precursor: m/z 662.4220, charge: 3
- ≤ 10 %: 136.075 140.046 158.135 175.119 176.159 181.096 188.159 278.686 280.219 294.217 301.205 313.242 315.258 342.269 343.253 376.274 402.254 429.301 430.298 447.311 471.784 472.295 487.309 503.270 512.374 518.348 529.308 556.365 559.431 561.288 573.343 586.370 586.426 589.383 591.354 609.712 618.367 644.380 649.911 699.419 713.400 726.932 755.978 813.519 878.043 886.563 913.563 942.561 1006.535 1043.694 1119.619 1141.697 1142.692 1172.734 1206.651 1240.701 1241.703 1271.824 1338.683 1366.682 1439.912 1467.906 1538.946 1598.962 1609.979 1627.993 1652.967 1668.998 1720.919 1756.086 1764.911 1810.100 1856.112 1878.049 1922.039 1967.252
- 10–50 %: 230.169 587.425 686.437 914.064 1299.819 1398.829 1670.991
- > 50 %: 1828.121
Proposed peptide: (tmt)-K(tmt)PEEK(tmt)PAAAK(tmt), 99%
Mods: a TMT 6/10/11-plex tag on the N-terminus, a TMT 6/10/11-plex tag on K1, a TMT 6/10/11-plex tag on K5 and a TMT 6/10/11-plex tag on K10
Precursor mass error: -2.5 ppm
Cleavages seen: 8 of 9
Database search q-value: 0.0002
Source protein: Elongation factor 1-delta (NEMVEDRAFT_v1g219557, A7SYL3)
Residues: 122-131
Organism: Nematostella vectensis
Measured neutral mass: 1984.244 Da
Order not fixed by the main ion series: P2-E3
Fragment matches:
m/z 230.169: whole tag
m/z 1398.829: y9
m/z 587.425: b1
m/z 1299.819: b5
m/z 686.437: y5
m/z 1043.694: y6
m/z 376.274: y1
m/z 942.561: b4
m/z 1271.824: a5
m/z 1172.734: y7
m/z 447.311: y2
m/z 518.348: y3
m/z 559.431: a1
m/z 1467.906: b7
m/z 1538.946: b8
m/z 813.519: b3
m/z 1609.979: b9
m/z 429.301: y2-H2O
m/z 1439.912: a7
m/z 294.217: b1^2+
m/z 713.400: PEEK(tmt) internal
m/z 471.784: b4^2+
m/z 589.383: y4

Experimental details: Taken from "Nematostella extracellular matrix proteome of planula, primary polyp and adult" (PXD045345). The specimen is from Nematostella vectensis. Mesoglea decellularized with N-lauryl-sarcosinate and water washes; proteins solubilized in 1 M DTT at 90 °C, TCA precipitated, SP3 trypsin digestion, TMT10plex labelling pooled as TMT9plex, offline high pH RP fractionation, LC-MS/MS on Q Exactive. Sample details: material: decellularized mesoglea (extracellular matrix). Digestion enzyme: trypsin. Acquisition was done on Q Exactive.